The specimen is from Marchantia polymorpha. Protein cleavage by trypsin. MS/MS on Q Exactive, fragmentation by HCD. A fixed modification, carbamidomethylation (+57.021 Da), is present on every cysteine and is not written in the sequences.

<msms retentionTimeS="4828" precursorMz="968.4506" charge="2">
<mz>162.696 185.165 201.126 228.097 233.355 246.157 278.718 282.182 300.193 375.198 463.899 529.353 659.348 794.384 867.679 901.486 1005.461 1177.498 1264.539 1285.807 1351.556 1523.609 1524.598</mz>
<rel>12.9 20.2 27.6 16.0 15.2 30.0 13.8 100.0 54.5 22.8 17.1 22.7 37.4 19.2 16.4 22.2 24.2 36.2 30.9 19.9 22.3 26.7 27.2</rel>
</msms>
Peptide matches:
1. LSVIGDSSGDGSSDGGAVEAR [firm]
PTMs: none; Theoretical neutral mass: 1934.8817 Da; Precursor error: +2.5 ppm; Bond coverage: 10 of 20; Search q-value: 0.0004; Precursor neutral mass: 1934.887 Da
Peak labels: b3-H2O+ = 282.182, b3+ = 300.193, y7+ = 659.348, y13+ = 1177.498, y14+ = 1264.539, y2+ = 246.157, b2+ = 201.126, y17+ = 1523.609, y11+ = 1005.461, y3+ = 375.198, y15+ = 1351.556